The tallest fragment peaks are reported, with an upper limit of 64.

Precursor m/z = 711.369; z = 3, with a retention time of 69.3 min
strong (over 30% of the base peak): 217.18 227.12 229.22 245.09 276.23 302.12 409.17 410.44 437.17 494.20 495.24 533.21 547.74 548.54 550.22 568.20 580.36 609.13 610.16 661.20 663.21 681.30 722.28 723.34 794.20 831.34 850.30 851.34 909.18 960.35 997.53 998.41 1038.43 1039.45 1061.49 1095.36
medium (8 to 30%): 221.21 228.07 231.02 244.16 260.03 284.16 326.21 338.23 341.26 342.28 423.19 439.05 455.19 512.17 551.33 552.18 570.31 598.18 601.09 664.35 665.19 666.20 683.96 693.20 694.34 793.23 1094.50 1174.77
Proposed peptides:
  EPEVLLLDEPFGALDAFTR, very strong, 99%
Elemental formula: C98H150N22O31
Theoretical neutral mass: 2131.0837 Da
Backbone bonds with an ion: 11 of 18
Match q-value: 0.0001
Species: Bacillus subtilis
Neutral mass: 2131.085 Da
Peak assignments: {"227.12": "b2", "341.26": "b6²⁺", "423.19": "y3", "455.19": "b4", "494.20": "y4", "547.74": "y10²⁺", "550.22": "b5-H2O", "551.33": "b5-H2O iso1", "568.20": "b5 or b10²⁺", "609.13": "y5", "681.30": "b6", "722.28": "y6", "793.23": "y7", "850.30": "y8", "997.53": "y9", "998.41": "y9 iso1", "1038.43": "b9", "1039.45": "b9 iso1", "1094.50": "y10"}

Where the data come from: The sample was sourced from Bacillus subtilis subsp. subtilis NCIB 3610 = ATCC 6051 = DSM 10. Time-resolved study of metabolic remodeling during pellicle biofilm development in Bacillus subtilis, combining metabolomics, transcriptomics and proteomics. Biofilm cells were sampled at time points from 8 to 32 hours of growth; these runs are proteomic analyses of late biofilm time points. The sample: strain: NCIB 3610; material: pellicle biofilm cells; time: 32 h. Proteolysis was carried out with trypsin. MS2 fragmentation method: HCD. Fragment masses are of low resolution, good to about 0.5 m/z.